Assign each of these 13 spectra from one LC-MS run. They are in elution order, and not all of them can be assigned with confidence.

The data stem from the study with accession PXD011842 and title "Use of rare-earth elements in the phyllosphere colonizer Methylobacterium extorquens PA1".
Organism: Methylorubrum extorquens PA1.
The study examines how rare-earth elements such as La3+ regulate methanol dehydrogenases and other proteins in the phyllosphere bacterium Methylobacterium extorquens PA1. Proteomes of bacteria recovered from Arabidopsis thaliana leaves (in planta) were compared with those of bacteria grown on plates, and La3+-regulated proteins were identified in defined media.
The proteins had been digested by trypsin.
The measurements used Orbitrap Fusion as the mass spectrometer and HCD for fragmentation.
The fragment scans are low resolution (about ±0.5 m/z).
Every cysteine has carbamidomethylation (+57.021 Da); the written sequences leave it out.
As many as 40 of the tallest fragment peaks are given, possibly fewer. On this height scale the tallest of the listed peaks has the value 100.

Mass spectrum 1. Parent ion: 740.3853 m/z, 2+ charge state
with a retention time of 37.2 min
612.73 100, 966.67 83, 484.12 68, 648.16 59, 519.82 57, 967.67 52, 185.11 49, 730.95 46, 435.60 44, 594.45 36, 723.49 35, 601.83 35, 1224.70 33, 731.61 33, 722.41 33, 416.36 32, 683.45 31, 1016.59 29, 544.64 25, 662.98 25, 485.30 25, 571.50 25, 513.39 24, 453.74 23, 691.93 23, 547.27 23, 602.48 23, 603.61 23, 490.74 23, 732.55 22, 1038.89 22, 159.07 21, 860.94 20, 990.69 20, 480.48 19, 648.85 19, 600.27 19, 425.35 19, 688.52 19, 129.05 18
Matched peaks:
m/z 612.73: y11^2+
m/z 966.67: y8
m/z 484.12: y8^2+
m/z 648.16: y12^2+
m/z 967.67: y8 isotope
m/z 185.11: b2
m/z 730.95: parent-H2O^2+
m/z 435.60: y7^2+
m/z 683.45: y13^2+
m/z 513.39: b6
Matches: {"LAAGEAPHELESVR with an M+1 precursor": 0.99}
Theoretical neutral mass: 1477.7525 Da
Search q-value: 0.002
Order not fixed by the main ion series: G4-A6, H8-R14

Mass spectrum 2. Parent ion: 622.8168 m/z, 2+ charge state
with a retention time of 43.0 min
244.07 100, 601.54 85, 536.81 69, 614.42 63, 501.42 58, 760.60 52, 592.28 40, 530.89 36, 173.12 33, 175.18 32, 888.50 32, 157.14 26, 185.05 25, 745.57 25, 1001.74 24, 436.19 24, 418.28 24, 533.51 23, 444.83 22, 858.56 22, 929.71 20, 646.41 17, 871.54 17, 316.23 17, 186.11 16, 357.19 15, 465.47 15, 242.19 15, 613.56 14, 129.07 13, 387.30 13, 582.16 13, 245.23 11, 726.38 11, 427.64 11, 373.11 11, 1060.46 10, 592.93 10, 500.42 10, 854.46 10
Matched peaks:
m/z 244.07: b2
m/z 536.81: y9^2+
m/z 501.42: y8^2+
m/z 760.60: y6
m/z 173.12: b1
m/z 175.18: y1
m/z 888.50: y7
m/z 157.14: y1-H2O
m/z 1001.74: y8
m/z 418.28: y3
m/z 533.51: y4
m/z 444.83: y7^2+
m/z 646.41: y5
m/z 871.54: y7-NH3
m/z 357.19: b3
Matches: {"[Carbamyl]-EALQNLDKDR": 0.90}
Theoretical neutral mass: 1243.6157 Da
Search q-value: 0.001
Source protein: Glutamine synthetase (glnA, A0A1S1P5A7)
Order not fixed by the main ion series: K8-D9

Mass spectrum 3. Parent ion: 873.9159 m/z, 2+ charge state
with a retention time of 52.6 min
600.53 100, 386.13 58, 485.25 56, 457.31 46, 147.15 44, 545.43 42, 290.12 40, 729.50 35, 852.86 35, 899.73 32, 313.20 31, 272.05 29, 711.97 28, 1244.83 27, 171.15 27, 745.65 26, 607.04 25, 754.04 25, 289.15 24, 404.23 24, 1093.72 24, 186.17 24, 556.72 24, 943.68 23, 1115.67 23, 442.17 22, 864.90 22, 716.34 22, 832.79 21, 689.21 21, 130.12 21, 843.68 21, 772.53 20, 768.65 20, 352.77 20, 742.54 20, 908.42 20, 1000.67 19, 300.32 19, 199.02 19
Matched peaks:
m/z 600.53: y6
m/z 386.13: b3-H2O
m/z 485.25: b4-H2O
m/z 147.15: y1
m/z 290.12: b2
m/z 729.50: y7
m/z 899.73: y9
m/z 272.05: b2-H2O
m/z 1244.83: y12
m/z 289.15: y3
m/z 404.23: b3
m/z 1115.67: y11
m/z 864.90: parent-H2O^2+
m/z 130.12: y1-NH3
m/z 1000.67: y10
Matches: {"ECNVEDTGLEPTIAAK": 0.99}
Theoretical neutral mass: 1745.8142 Da
Source protein: Photosystem reaction center subunit H (BK022_23265, A0A1S1P1D8)
Order not fixed by the main ion series: E1-C2, G8-L9, P11-I13

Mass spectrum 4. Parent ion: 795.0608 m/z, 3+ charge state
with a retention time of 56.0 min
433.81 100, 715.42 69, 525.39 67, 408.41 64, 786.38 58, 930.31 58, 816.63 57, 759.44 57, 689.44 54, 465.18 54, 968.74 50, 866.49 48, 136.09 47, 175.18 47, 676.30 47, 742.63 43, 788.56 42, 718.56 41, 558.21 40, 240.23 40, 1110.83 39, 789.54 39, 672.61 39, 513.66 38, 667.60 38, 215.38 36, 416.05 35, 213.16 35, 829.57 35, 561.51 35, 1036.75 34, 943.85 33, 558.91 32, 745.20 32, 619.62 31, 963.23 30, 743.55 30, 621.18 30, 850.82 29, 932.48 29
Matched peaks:
m/z 525.39: y4
m/z 930.31: b17^2+
m/z 759.44: b14^2+
m/z 968.74: y17^2+
m/z 866.49: y7
m/z 136.09: immonium Y
m/z 175.18: y1
m/z 1110.83: y20^2+
m/z 1036.75: b19^2+
Matches: {"YGVQVNSLGLTEQQPEN[Deamidated]NVHR": 0.30, "YGVQVNSLGLTEQQPENN[Deamidated]VHR": 0.05, "anything else": 0.65}
The fragments leave the site open.

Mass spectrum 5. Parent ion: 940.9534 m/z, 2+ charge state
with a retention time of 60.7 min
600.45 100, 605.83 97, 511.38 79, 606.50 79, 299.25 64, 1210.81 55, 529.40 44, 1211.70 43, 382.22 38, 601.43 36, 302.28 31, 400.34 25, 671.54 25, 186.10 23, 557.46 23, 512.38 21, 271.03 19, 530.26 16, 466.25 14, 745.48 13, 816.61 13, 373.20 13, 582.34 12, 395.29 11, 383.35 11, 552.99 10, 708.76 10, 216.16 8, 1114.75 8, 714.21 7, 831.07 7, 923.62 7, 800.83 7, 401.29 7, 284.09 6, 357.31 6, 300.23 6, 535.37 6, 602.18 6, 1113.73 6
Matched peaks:
m/z 600.45: b6
m/z 605.83: y12^2+
m/z 511.38: b5-H2O
m/z 299.25: b3
m/z 1210.81: y12
m/z 529.40: b5
m/z 1211.70: y12 isotope
m/z 601.43: b6 isotope
m/z 400.34: b4
m/z 671.54: b7
m/z 186.10: b2
m/z 557.46: y11^2+
m/z 512.38: b5-H2O isotope
m/z 530.26: b5 isotope
m/z 745.48: y7
m/z 816.61: y8
m/z 582.34: b6-H2O
m/z 401.29: b4 isotope
m/z 1113.73: y11
Matches: {"[Carbamyl]-AAITEAAPPAEAPSEDAAR": 0.90}
Theoretical neutral mass: 1879.8912 Da
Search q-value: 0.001
Order not fixed by the main ion series: A1-A2, P9-E11, P13-R19

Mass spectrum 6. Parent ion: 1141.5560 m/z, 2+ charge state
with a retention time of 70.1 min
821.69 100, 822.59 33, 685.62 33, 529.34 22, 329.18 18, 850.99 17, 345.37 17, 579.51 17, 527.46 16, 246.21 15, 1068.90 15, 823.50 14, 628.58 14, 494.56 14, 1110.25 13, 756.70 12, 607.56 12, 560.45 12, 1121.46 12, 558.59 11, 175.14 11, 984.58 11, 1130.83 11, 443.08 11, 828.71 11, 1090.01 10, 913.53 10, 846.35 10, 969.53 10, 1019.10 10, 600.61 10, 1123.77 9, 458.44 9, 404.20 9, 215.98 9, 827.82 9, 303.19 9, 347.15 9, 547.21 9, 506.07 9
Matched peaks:
m/z 685.62: y7
m/z 529.34: y5
m/z 329.18: b3-H2O
m/z 345.37: y3
m/z 579.51: a5
m/z 246.21: y2
m/z 628.58: y6
m/z 756.70: y8
m/z 607.56: b5
m/z 458.44: y4
m/z 827.82: y9
m/z 347.15: b3
Matches: {"VSCM[Oxidation]LDSN[Deamidated]GSNTTAAAGVALVVK": 0.80, "VSCM[Oxidation]LDSNGSN[Deamidated]TTAAAGVALVVK": 0.15}
The fragments leave the site open.

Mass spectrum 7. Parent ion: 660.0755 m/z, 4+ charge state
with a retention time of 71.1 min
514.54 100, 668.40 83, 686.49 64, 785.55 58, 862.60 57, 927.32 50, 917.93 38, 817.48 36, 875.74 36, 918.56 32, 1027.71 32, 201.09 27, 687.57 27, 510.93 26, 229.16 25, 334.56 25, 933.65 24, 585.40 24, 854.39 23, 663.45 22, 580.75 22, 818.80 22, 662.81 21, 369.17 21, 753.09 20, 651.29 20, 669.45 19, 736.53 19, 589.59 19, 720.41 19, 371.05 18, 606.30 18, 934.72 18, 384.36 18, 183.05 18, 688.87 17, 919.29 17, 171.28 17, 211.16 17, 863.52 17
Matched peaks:
m/z 514.54: b4
m/z 668.40: b6-H2O
m/z 686.49: b6
m/z 785.55: b7
m/z 862.60: y14^2+
m/z 927.32: y15^2+
m/z 687.57: b6 isotope
m/z 585.40: b5
m/z 589.59: y9^2+
m/z 720.41: y11^2+
Matches: {"IREDATVENGLN[Deamidated]FWCVSDNLRK": 0.35, "IREDATVEN[Deamidated]GLNFWCVSDNLRK": 0.30, "IREDATVENGLNFWCVSDN[Deamidated]LRK": 0.20, "anything else": 0.15}
The fragments leave the site open.

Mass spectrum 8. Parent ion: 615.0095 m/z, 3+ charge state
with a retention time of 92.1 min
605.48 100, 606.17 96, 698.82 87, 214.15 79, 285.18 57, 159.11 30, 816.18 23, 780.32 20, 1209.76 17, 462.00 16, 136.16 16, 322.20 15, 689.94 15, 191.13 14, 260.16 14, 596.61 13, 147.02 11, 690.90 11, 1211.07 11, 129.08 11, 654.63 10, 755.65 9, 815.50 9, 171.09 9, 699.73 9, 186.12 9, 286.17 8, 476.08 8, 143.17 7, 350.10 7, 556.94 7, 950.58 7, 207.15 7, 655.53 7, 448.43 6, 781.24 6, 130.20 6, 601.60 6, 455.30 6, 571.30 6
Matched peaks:
m/z 605.48: y12^2+
m/z 698.82: y13^2+
m/z 214.15: b2
m/z 285.18: b3
m/z 159.11: immonium W
m/z 780.32: y14^2+
m/z 1209.76: y12
m/z 462.00: y9-H2O^2+
m/z 136.16: immonium Y
m/z 260.16: y2
m/z 596.61: y12-H2O^2+
m/z 147.02: y1
m/z 129.08: y1-H2O
m/z 654.63: y6
m/z 755.65: y7
m/z 815.50: y15^2+
m/z 186.12: a2
m/z 143.17: b3^2+
m/z 556.94: y11^2+
m/z 448.43: b4
Matches: {"[Carbamyl]-GLAYWPGDGKTPALILK": 0.85, "anything else": 0.15}
Theoretical neutral mass: 1842.0040 Da
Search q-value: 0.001
Order not fixed by the main ion series: G1-L2, G7-K10, P12-I15

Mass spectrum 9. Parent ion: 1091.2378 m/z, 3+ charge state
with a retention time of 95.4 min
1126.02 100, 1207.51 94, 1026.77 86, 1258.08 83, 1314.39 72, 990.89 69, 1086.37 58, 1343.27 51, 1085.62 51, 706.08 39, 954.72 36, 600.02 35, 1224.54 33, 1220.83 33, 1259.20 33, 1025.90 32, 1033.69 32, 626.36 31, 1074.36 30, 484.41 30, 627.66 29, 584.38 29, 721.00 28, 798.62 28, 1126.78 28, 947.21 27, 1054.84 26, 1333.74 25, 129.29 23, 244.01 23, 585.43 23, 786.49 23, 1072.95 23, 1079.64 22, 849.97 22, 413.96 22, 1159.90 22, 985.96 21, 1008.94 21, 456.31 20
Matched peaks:
m/z 1126.02: y22^2+
m/z 1207.51: y23^2+
m/z 1026.77: y20^2+
m/z 1258.08: y24^2+
m/z 990.89: y19^2+
m/z 1343.27: y26^2+
m/z 1085.62: parent-H2O^3+
m/z 706.08: y13^2+
m/z 1074.36: b11-H2O
m/z 484.41: y4
m/z 584.38: y10^2+
m/z 1054.84: y9
m/z 413.96: y7^2+
m/z 1008.94: b21-H2O^2+ or b21-NH3^2+
m/z 456.31: b5-NH3
Matches: {"TAQDGNGLTYAQAGVDIDAGN[Deamidated]ALVETIKPLVR": 0.60, "TAQDGNGLTYAQAGVDIDAGNALVETIKPLVR with an M+1 precursor": 0.20, "anything else": 0.20}
Either deamidation, or the instrument picked a heavier isotope.

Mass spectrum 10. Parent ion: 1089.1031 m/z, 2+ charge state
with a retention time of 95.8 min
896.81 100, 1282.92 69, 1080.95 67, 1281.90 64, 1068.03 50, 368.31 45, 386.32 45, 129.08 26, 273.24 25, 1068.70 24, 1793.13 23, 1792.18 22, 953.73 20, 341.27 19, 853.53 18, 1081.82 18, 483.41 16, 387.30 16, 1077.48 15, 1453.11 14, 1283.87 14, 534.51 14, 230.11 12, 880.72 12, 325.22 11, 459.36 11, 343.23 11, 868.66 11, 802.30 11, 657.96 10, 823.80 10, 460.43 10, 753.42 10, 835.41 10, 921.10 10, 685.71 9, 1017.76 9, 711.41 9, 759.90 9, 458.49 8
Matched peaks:
m/z 896.81: y16^2+
m/z 1281.90: y11
m/z 368.31: b3-H2O
m/z 386.32: b3
m/z 273.24: b2
m/z 1793.13: y16 isotope
m/z 1792.18: y16
m/z 483.41: b4
m/z 534.51: y4
m/z 868.66: a8
Matches: {"[Carbamyl]-TKLPNEGLPYTSTVVFLVR": 0.25, "anything else": 0.75}

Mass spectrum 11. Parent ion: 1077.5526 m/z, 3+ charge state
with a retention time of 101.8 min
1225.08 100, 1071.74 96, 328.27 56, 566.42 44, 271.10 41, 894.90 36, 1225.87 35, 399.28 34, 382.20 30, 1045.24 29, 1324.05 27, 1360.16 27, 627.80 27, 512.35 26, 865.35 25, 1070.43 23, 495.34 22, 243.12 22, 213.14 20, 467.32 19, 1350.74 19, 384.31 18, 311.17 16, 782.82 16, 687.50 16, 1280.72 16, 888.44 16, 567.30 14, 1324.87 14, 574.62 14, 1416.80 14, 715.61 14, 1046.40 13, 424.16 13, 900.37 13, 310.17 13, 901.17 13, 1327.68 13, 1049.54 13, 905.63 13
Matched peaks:
m/z 1225.08: y22^2+
m/z 328.27: b3
m/z 566.42: b6-NH3
m/z 399.28: b4
m/z 382.20: b4-NH3
m/z 1045.24: y19^2+
m/z 1360.16: y25^2+
m/z 512.35: b5
m/z 865.35: y16^2+
m/z 495.34: b5-NH3
m/z 1350.74: y25-H2O^2+
m/z 311.17: b3-NH3
m/z 687.50: y5
m/z 567.30: b6-NH3 isotope
m/z 310.17: b3-H2O
Matches: {"QAQALAAQPFDGRFPPLPAPLAGLDYDAYR with an M+1 precursor": 0.85, "anything else": 0.15}
Theoretical neutral mass: 3228.6356 Da
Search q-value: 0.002
Source protein: Glucans biosynthesis protein G (mdoG, A0A2N9AT01)
Order not fixed by the main ion series: Q1-Q3, A6-Q8, P9-D11, G12-F14, P15-D25, Y26-R30

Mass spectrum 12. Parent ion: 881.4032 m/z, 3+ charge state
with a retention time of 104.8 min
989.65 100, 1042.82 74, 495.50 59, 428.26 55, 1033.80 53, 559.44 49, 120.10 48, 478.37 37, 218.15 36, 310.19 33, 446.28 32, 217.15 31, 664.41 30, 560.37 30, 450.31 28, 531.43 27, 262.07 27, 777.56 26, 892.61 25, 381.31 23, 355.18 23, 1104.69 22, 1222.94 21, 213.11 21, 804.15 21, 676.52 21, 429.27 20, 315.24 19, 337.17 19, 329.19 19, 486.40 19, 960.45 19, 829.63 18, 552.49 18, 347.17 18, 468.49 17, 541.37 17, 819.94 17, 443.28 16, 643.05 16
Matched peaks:
m/z 989.65: y8
m/z 1042.82: y19^2+
m/z 495.50: y8^2+
m/z 428.26: b4-H2O
m/z 559.44: b5
m/z 120.10: immonium F
m/z 478.37: y4
m/z 218.15: y2
m/z 446.28: b4
m/z 664.41: y5
m/z 531.43: a5
m/z 777.56: y6
m/z 892.61: y7
m/z 1104.69: y9
m/z 429.27: b4-H2O isotope
m/z 541.37: b5-H2O
Matches: {"IACTLPFGDGSNGTFN[Deamidated]PDLWMEAK": 0.50, "IACTLPFGDGSN[Deamidated]GTFNPDLWMEAK": 0.35}
The fragments leave the site open.

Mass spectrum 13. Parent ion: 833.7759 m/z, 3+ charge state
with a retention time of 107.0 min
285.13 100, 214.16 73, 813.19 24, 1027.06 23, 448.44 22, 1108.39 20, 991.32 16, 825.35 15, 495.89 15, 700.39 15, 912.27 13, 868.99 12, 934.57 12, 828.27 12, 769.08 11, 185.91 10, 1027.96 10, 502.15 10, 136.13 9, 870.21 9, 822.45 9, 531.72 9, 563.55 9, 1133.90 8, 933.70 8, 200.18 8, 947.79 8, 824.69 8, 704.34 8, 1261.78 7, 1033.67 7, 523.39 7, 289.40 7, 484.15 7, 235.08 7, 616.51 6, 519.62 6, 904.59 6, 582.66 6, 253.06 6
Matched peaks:
m/z 285.13: b3
m/z 214.16: b2
m/z 813.19: y15^2+
m/z 448.44: b4
m/z 1108.39: y21^2+
m/z 991.32: y19^2+
m/z 868.99: b17-H2O^2+
m/z 934.57: b18^2+
m/z 136.13: immonium Y
m/z 1133.90: y11
m/z 933.70: y18^2+
m/z 200.18: y2-H2O
m/z 947.79: y9
m/z 1261.78: y12
m/z 616.51: b6-H2O
Matches: {"[Carbamyl]-GLAYADGAILLHQADTTLVSLDAK": 0.90}
Theoretical neutral mass: 2498.3017 Da
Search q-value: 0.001
Order not fixed by the main ion series: G1-L2, G7-I9, L10-H12, A14-D15, T16-L18, V19-K24